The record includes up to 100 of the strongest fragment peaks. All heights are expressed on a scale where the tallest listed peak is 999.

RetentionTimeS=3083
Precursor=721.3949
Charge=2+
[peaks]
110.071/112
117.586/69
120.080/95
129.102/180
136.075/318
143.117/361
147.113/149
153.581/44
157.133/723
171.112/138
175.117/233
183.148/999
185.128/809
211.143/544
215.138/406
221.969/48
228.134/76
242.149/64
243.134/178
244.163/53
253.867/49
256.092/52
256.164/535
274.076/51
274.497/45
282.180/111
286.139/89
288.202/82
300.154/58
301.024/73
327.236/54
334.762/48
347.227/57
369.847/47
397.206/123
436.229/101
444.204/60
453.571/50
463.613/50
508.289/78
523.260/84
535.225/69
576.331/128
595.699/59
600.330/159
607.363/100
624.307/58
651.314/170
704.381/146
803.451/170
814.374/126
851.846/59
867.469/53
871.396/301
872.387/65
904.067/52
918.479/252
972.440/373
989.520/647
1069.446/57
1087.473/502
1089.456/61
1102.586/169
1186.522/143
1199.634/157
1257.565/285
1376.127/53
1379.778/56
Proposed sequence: IEPLADVQTQSIK
Assignment confidence: 0.99
Modifications: none | Chemical formula: C63H108N16O22 | Matched intensity: 23% | Backbone bonds with an ion: 9 of 12 | From protein: DNA polymerase III subunit alpha (dnaE, A0A0K2GC83) | Residues: 1064-1076 | Organism: Nitrospira moscoviensis | Precursor neutral mass: 1440.775 Da
Labelled peaks: y1-H2O at 129.102, y1 at 147.113, a2 at 215.138, b2 at 243.134, y3 at 347.227, y5 at 576.331, y11^2+ at 600.330, y6 at 704.381, y7 at 803.451, y8 at 918.479, y9 at 989.520, y10 at 1102.586, y11 at 1199.634
Another precursor seems to contribute: AIAVDTGYQSNFR [z=2] - y1 at 175.117, b2 at 185.128, b3 at 256.164, y3 at 436.229, y4 at 523.260, y5 at 651.314, y6 at 814.374, y7 at 871.396, y9 at 1087.473

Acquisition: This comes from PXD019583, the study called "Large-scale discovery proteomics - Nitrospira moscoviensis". The sample was sourced from Nitrospira moscoviensis. The enzyme used for digestion was trypsin. The peptides were measured on Q Exactive.